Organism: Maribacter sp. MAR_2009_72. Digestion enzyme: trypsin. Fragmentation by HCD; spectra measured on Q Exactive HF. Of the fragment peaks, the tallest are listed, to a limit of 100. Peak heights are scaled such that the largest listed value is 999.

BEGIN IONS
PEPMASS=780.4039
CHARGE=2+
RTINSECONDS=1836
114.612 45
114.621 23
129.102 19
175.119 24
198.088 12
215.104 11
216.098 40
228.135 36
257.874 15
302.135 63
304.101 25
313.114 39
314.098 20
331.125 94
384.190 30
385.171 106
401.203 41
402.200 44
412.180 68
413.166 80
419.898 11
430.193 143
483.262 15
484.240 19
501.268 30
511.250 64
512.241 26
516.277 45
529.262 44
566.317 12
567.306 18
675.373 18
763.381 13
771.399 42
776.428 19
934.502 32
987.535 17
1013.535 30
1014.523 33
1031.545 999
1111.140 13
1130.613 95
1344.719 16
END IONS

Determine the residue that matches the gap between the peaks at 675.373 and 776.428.
Here the gap is 101.055, a match for threonine (T) with its residue mass of 101.048.

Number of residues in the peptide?
Number of residues: 16.

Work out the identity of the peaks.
[(175.12, "y(1) +R"), (675.37, "y(7)"), (776.43, "y(8) +T"), (934.50, "y(10) +GT"), (1031.55, "y(11) +P"), (516.28, "y(11)++"), (1130.61, "y(12) +V"), (1344.72, "y(14) +DV"), (216.10, "b(2) +QS"), (331.13, "b(3) +D"), (430.19, "b(4) +V"), (529.26, "b(5) +V"), (1013.54, "y(11)-H2O"), (1014.52, "y(11)-NH3"), (198.09, "b(2)-H2O"), (313.11, "b(3)-H2O"), (314.10, "b(3)-NH3"), (412.18, "b(4)-H2O"), (413.17, "b(4)-NH3"), (511.25, "b(5)-H2O"), (512.24, "b(5)-NH3"), (402.20, "a(4)"), (501.27, "a(5)"), (771.40, "prec-H2O++"), (215.10, "int. DV"), (228.14, "int. GAV"), (302.14, "int. SDV"), (401.20, "int. SDVV")]

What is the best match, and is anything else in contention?
QSDVVPGTTTTAGAVR (0.99)

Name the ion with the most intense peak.
At m/z 1031.545: y(11), corresponding to the last 11 residues (PGTTTTAGAVR), charge 1+.